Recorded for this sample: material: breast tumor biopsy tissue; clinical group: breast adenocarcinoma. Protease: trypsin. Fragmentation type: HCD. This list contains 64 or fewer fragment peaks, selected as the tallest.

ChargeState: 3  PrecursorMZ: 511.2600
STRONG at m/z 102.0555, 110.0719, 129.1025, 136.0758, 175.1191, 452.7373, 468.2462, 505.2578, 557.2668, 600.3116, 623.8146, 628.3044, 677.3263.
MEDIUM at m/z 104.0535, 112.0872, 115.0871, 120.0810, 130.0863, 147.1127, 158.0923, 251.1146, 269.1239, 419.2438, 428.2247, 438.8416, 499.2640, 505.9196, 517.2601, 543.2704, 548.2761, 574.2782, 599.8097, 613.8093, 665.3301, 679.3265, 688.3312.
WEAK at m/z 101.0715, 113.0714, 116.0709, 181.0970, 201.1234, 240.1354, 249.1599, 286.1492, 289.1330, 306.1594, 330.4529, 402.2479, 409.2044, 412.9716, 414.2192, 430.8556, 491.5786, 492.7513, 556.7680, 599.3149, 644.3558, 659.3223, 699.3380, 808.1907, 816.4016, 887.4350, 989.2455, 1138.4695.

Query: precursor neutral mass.
Taking the proton mass 1.00728 off the m/z and then multiplying by 3 gives 1530.758 Da.

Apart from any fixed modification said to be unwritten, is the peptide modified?
No, nothing to report.

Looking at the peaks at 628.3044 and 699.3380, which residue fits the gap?
Delta = 71.0336; match: alanine (A) (residue mass 71.0371).

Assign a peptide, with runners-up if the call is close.
ERVNEAREELMR
Match confidence: 99%
Runners-up: none

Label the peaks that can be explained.
y1 = 175.1191, y2 = 306.1594, y3 = 419.2438, y5 = 677.3263, y7^2+ = 452.7373, y8^2+ = 517.2601, y9^2+ = 574.2782, y10^2+ = 623.8146, y11^3+ = 468.2462, b2 = 286.1492, b4 = 499.2640, b5 = 628.3044, b6 = 699.3380, b7^2+ = 428.2247, b8^2+ = 492.7513, b9^2+ = 557.2668, b10^2+ = 613.8093, b11^2+ = 679.3265, y1-17 = 158.0923, y2-17 = 289.1330, y5-18 = 659.3223, y6-17 = 816.4016, y7-17 = 887.4350, b2-17 = 269.1239, a1 = 102.0555, a5 = 600.3116, prec-18^3+ = 505.2578, imm. M = 104.0535, imm. R-17 = 112.0872